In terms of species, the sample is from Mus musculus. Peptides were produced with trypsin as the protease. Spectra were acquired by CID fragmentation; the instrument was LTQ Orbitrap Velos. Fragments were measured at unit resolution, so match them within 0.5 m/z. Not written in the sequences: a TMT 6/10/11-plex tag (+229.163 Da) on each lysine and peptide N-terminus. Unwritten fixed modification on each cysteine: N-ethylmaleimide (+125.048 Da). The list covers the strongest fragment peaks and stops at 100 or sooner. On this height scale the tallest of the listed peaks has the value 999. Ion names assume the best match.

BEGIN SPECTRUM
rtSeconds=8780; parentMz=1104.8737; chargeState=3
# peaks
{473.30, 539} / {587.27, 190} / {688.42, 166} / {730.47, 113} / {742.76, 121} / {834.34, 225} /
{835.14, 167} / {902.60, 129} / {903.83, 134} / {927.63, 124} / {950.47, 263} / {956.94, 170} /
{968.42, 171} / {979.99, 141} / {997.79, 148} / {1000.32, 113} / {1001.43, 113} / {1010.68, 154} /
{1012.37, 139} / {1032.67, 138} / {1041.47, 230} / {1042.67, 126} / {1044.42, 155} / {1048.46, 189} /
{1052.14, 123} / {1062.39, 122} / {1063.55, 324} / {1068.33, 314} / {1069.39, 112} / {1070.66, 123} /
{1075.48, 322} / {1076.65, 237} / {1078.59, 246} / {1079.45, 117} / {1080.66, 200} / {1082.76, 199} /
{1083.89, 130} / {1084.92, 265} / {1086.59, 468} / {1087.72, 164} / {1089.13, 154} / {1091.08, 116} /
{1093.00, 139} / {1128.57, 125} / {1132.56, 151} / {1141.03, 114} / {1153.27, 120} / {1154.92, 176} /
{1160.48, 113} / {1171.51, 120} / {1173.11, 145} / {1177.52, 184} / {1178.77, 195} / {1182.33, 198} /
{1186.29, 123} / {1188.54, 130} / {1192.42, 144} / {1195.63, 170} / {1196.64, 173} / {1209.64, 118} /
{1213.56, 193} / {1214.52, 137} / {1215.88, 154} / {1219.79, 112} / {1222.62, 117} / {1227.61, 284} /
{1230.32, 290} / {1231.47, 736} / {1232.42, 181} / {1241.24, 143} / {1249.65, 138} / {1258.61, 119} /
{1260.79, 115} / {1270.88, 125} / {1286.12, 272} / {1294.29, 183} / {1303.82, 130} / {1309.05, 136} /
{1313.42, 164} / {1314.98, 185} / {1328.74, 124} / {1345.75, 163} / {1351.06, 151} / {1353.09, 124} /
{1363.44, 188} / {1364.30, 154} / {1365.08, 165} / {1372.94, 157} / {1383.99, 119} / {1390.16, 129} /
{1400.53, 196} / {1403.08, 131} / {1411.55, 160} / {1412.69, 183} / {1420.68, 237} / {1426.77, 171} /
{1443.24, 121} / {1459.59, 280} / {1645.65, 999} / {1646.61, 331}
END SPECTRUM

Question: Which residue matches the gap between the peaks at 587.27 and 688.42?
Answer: The match is threonine (T): gap 101.15, residue mass 101.05.

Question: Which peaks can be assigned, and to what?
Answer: 473.30 -> y2 +PK, 587.27 -> y3 +N, 688.42 -> y4 +T, 950.47 -> y6 +DF, 1063.55 -> y7 +L, 834.34 -> y13^2, 927.63 -> y14^2 +W, 1041.47 -> y15^2 +C, 1091.08 -> y16^2 +V, 1075.48 -> b8, 1132.56 -> b9 +G, 1231.47 -> b10 +V, 1459.59 -> b11 +C, 1645.65 -> b12 +W, 956.94 -> b15^2 +PGL, 1000.32 -> b16^2 +S, 1420.68 -> b23^2, 1209.64 -> y8-17, 1213.56 -> b10-18, 1076.65 -> b8 isotope, 1232.42 -> b10 isotope, 1646.61 -> b12 isotope

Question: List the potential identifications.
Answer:
- NPEGGDFEGVCWPGLSSYLDFTNPK (confidence 99%)

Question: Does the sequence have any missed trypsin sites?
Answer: Missed sites: 0.

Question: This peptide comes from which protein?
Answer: Neutral alpha-glucosidase C (Ganc, Q8BVW0), residues 445 to 469.

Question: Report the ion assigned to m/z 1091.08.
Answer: The identity of the m/z 1091.08 peak is y16^2: the last 16 residues (VCWPGLSSYLDFTNPK), charge 2+.

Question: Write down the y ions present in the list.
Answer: y2, y3, y4, y6, y7, y13, y14, y15 and y16.